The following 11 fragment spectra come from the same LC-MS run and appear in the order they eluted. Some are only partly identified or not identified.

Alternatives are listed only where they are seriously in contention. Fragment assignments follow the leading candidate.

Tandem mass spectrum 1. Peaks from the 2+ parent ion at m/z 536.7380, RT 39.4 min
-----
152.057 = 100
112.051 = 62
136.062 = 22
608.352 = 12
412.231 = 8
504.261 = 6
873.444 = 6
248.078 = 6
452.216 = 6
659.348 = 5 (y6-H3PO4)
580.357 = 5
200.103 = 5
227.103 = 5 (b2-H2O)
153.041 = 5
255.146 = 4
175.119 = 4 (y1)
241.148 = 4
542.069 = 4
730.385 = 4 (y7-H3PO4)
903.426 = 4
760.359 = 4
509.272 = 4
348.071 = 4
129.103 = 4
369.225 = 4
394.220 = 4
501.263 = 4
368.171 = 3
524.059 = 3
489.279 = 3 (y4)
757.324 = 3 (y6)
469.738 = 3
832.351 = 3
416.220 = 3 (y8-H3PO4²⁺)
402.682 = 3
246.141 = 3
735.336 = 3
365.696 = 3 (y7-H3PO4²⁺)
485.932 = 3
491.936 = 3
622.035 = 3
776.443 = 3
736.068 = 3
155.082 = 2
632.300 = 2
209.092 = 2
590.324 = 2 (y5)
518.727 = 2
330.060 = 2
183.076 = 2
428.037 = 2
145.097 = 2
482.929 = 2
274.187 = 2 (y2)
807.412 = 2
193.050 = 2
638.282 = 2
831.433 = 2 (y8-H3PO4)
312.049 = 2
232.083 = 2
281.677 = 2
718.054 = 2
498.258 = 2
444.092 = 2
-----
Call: (+42.01)-TTAS(+79.97)TSQVR (good, 90%)

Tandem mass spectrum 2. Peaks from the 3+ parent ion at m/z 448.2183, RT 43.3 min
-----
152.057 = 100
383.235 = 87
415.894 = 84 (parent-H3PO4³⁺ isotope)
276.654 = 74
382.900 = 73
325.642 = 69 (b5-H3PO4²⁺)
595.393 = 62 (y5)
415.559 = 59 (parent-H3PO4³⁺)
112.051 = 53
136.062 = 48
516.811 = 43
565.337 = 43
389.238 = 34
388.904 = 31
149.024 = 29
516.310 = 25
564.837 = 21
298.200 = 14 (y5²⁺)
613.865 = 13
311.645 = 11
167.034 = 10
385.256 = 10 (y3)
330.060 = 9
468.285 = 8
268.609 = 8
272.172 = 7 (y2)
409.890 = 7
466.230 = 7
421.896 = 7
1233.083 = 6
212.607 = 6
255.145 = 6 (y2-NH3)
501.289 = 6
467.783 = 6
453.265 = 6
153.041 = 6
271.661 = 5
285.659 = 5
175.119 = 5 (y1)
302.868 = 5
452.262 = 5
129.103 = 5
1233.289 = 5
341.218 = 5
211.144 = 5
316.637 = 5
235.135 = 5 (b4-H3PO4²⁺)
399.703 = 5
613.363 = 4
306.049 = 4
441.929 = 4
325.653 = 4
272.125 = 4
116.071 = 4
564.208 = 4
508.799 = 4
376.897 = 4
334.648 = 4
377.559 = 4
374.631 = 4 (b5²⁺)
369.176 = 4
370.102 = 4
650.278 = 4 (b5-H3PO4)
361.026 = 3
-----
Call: S(+79.97)RSRT(+79.97)PLLPR (fair, 70%); else SRS(+79.97)RT(+79.97)PLLPR (speculative, 20%)
The site of the modification is ambiguous.

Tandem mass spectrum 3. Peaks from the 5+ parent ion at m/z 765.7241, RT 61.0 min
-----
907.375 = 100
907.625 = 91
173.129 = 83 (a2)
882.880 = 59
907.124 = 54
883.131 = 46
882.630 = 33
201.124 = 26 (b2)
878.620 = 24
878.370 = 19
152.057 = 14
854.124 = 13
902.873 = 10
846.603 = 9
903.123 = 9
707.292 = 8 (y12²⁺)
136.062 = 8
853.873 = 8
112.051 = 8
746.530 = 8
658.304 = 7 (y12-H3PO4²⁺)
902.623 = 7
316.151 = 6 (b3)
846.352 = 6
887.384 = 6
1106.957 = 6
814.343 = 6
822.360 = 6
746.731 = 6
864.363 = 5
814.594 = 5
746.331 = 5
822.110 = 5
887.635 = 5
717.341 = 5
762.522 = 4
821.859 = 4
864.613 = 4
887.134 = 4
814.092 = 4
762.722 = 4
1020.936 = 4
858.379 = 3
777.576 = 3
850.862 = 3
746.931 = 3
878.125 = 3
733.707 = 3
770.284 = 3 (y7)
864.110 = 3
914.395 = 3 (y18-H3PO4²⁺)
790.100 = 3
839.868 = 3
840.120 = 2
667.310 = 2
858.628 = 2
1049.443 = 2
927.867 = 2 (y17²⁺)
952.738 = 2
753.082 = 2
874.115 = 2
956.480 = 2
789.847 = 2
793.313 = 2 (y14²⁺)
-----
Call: SLDGAEFSRPASVSENHDAGPDGDKRDEDGES(+79.97)GGQR (tentative, 60%)

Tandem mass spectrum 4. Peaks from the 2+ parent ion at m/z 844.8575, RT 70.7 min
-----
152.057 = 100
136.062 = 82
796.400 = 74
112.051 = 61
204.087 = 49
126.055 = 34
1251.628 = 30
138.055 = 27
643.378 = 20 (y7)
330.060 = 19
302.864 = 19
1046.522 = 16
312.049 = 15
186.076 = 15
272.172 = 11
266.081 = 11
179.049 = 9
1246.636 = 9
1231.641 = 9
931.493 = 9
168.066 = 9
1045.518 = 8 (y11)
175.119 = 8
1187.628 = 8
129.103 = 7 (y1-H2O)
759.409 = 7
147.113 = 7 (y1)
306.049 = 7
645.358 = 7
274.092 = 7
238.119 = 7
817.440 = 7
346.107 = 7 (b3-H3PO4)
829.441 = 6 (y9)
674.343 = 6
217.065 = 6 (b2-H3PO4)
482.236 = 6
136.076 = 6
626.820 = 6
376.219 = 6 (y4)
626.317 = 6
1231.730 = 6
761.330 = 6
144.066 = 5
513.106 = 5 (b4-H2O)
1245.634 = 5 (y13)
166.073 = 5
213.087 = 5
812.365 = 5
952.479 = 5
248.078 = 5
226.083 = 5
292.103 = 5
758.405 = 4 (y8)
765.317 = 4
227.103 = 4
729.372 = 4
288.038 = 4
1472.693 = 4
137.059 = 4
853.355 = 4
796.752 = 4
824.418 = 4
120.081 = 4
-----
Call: M(+15.99)S(+79.97)ESLDTADPAVTGAK (good, 90%)

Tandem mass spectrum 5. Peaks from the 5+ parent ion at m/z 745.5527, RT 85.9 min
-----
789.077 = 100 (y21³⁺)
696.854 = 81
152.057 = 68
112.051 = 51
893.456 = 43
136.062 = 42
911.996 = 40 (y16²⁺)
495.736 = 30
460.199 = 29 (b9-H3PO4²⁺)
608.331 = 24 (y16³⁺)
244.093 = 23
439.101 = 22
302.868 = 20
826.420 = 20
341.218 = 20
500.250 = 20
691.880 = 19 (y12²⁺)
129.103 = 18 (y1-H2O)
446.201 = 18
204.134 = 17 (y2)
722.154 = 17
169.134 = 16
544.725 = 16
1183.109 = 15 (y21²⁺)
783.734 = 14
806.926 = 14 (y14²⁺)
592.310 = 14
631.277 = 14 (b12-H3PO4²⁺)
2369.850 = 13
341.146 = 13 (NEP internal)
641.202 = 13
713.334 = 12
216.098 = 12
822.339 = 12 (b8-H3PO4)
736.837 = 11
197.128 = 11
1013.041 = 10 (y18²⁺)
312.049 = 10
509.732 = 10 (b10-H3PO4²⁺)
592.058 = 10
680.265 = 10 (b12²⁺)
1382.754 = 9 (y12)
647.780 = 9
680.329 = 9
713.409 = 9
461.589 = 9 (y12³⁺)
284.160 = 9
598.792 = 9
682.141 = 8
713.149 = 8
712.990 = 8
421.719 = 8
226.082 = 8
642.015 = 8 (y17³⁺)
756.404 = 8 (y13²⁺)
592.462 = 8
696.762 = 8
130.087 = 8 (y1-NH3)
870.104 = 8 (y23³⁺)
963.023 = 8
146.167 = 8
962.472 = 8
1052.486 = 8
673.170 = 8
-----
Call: VTNHEDGS(+79.97)PVNEPNETTPLTEPEKLPLKEEDGK (good, 85%); else VT(+79.97)NHEDGSPVNEPNETTPLTEPEKLPLKEEDGK (speculative, 5%)
The site of the modification is ambiguous.

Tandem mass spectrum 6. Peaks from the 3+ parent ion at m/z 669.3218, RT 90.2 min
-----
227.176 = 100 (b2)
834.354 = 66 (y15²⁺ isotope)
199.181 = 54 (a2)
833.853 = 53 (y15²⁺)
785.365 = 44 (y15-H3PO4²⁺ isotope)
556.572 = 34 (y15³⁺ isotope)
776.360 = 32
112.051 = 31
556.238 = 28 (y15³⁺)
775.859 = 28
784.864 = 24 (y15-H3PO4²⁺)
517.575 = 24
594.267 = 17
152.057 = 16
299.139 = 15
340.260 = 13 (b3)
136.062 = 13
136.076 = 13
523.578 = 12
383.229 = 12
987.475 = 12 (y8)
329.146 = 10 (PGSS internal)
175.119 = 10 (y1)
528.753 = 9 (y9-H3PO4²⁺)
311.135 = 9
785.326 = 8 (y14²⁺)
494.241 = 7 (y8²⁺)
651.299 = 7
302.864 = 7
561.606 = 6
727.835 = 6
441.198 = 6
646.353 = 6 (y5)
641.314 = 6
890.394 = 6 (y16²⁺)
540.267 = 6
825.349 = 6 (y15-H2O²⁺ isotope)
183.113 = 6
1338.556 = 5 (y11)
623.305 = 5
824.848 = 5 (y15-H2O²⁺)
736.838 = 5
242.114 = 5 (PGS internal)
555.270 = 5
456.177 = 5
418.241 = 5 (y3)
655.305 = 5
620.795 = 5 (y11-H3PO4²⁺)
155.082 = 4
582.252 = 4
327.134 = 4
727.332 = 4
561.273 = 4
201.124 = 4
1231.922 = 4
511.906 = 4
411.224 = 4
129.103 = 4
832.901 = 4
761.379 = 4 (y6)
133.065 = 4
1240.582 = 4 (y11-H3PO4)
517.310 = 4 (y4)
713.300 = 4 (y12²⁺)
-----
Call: LLLPGSSPSS(+79.97)PEDEVKDR (firm, 98%)

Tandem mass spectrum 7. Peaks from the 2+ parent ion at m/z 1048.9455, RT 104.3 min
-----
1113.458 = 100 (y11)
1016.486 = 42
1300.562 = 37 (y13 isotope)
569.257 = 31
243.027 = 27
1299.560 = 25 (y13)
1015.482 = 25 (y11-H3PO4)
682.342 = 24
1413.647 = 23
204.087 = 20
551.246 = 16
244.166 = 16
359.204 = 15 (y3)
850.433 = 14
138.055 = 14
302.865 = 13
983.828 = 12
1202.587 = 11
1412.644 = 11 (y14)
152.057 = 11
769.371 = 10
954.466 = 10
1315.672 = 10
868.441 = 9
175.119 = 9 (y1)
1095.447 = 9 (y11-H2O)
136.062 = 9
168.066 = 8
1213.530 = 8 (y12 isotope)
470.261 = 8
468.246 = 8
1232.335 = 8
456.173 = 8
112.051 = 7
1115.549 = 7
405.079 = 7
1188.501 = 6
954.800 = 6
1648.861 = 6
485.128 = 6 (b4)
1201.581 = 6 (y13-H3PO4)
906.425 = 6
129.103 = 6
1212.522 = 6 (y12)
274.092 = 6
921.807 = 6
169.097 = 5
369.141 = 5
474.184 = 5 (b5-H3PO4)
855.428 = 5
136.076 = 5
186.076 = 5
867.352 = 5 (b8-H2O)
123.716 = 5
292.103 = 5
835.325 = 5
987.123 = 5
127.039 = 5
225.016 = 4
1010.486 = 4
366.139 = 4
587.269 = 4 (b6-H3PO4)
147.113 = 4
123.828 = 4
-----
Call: T(+79.97)SSESIISVPASSTSGS(+79.97)PSR (speculative, 25%); else TS(+79.97)SESIISVPASSTSGS(+79.97)PSR (speculative, 15%); else TSS(+79.97)ESIISVPASSTSGS(+79.97)PSR (speculative, 10%); else T(+79.97)SSESIISVPASS(+79.97)TSGSPSR (speculative, 5%)
The site of the modification is ambiguous.

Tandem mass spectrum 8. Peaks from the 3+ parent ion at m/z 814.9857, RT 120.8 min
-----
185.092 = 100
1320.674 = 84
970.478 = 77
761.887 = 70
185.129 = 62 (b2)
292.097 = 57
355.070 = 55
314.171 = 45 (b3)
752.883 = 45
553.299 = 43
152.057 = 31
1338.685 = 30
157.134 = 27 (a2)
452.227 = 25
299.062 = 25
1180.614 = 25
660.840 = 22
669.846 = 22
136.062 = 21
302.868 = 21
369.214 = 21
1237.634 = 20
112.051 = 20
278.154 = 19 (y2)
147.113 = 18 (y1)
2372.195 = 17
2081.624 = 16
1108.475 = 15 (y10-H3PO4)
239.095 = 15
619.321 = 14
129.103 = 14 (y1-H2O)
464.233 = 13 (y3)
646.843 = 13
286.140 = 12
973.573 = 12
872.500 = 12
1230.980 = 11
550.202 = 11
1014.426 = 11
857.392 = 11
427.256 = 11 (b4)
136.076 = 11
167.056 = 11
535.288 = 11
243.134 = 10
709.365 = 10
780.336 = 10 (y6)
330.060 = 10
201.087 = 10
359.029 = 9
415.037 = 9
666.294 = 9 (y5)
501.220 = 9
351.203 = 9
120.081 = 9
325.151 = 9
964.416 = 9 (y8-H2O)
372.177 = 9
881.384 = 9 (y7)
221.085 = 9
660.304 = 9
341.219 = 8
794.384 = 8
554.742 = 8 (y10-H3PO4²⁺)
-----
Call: IAELEEEQS(+79.97)QGS(+79.97)TTNSDWMK (tentative, 55%); else IAELEEEQS(+79.97)QGST(+79.97)TNSDWMK (tentative, 40%)
The site of the modification is ambiguous.

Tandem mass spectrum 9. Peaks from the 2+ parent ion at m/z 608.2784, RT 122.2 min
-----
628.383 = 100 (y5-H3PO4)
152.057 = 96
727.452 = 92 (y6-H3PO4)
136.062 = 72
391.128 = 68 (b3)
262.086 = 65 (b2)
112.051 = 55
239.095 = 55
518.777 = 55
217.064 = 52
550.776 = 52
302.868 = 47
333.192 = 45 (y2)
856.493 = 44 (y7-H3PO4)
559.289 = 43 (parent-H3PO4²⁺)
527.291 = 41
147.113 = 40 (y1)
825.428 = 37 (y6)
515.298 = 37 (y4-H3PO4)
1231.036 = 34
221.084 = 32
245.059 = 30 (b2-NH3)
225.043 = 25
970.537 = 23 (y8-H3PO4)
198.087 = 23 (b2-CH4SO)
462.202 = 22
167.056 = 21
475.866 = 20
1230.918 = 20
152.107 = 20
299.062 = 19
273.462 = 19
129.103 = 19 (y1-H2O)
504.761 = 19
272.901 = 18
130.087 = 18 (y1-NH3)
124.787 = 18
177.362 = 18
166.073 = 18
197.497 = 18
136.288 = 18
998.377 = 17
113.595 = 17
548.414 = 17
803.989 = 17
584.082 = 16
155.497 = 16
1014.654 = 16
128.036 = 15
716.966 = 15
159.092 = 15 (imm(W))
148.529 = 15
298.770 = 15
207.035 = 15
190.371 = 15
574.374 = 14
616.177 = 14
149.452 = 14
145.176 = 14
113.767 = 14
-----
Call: M(+15.99)NEVIS(+79.97)LWK (firm, 99%)

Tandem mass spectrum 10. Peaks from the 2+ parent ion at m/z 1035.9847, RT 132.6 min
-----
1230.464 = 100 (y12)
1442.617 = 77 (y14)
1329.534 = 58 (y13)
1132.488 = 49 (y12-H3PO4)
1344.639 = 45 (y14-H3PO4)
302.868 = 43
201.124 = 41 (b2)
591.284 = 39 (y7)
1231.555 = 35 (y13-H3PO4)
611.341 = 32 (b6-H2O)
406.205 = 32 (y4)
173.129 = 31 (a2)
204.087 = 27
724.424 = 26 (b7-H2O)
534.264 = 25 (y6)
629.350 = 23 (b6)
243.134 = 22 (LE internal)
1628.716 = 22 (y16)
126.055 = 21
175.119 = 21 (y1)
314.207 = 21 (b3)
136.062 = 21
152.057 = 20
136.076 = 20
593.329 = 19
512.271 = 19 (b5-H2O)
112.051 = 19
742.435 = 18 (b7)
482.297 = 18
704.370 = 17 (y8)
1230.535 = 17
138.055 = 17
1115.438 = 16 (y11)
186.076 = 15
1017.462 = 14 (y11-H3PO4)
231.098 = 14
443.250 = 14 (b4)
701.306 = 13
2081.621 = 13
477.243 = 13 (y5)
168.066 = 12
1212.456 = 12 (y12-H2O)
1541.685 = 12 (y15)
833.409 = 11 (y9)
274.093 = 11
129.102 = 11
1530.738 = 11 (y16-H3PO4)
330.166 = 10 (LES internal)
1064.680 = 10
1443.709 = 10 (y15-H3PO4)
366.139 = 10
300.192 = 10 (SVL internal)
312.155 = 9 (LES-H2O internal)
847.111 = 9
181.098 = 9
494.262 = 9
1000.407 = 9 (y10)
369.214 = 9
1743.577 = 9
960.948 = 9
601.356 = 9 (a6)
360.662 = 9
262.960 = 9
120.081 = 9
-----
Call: TVLESVLVDDS(+79.97)ELGGAGSSR (firm, 99%)

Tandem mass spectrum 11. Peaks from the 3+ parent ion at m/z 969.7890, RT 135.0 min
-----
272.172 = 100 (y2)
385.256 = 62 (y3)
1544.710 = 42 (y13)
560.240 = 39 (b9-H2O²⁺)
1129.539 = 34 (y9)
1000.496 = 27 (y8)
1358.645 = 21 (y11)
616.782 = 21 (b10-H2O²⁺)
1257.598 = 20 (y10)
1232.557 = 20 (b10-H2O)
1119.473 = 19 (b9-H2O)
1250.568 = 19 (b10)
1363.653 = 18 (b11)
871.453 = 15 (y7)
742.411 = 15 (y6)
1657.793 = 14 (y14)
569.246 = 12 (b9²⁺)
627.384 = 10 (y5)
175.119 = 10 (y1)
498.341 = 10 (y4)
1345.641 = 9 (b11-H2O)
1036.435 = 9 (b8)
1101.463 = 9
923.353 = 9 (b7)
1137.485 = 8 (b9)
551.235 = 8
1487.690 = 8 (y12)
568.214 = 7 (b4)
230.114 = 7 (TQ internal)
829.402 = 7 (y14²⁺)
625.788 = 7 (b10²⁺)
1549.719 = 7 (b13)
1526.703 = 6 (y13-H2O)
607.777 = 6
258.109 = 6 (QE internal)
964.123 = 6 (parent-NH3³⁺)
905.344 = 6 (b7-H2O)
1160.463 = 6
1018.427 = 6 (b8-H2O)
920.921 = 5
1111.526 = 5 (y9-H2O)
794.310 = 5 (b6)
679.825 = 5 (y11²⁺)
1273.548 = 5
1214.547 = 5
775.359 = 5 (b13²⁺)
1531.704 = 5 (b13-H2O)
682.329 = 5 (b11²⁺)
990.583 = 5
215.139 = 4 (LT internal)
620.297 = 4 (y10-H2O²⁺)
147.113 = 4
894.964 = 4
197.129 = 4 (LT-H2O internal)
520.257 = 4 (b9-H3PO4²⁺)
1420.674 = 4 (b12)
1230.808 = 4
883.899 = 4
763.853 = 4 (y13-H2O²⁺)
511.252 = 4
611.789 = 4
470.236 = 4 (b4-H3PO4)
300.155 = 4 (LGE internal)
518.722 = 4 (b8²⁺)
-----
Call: ETRT(+79.97)PEELTILGETQEEEDEILPR (fair, 65%); else ET(+79.97)RTPEELTILGETQEEEDEILPR (speculative, 35%)
The site of the modification is ambiguous.

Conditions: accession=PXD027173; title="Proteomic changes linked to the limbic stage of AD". The sample was taken from Homo sapiens. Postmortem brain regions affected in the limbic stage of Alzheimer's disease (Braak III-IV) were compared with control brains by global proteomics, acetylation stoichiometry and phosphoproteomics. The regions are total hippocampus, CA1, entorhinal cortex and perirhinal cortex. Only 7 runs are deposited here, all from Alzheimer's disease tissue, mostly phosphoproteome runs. Sample conditions: material: brain tissue, entorhinal cortex; clinical group: Alzheimer's disease (Braak stage III-IV); extract: Fe(III)-IMAC phosphopeptide enrichment. The peptides result from digestion with trypsin. Instrument: Q Exactive HF (fragmentation by HCD).